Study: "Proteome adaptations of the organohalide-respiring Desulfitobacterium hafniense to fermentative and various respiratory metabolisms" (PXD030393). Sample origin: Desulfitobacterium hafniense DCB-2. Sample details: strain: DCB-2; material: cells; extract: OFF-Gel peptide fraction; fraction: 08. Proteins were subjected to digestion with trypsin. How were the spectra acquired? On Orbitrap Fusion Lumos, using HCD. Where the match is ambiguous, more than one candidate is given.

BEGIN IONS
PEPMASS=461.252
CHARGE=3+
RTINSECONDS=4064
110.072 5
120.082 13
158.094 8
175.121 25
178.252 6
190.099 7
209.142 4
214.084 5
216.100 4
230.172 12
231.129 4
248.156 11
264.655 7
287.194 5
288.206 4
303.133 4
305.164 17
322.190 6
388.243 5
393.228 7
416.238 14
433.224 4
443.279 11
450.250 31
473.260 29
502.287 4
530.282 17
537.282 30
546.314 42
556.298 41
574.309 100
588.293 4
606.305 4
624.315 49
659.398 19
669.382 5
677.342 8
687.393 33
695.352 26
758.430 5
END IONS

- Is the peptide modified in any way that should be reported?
  Yes, as follows: a TMT 6/10/11-plex tag on the N-terminus.

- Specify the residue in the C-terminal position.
  R, that is, arginine.

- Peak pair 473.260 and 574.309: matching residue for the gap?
  The residue mass of threonine (T) is 101.048, which matches the gap of 101.049.

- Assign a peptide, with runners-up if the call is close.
  [TMT6plex]-GEGTLASSGAFR, 0.99

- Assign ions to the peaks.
  120.082 → immonium F
158.094 → y1-NH3+
175.121 → y1+
216.100 → int(SGA)
230.172 → tag ion
287.194 → b1+
303.133 → int(ASSG)
305.164 → y2-NH3+
322.190 → y2+
388.243 → a2+
393.228 → y3+
416.238 → b2+
433.224 → y4-NH3+
450.250 → y4+
473.260 → b3+
537.282 → y5+
546.314 → a4+
556.298 → b4-H2O+
574.309 → b4+
606.305 → y6-H2O+
624.315 → y6+
659.398 → a5+
669.382 → b5-H2O+
677.342 → y7-H2O+
687.393 → b5+
695.352 → y7+
758.430 → b6+

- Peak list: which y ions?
  y1, y2, y3, y4, y5, y6 and y7.

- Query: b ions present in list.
  b1, b2, b3, b4, b5 and b6.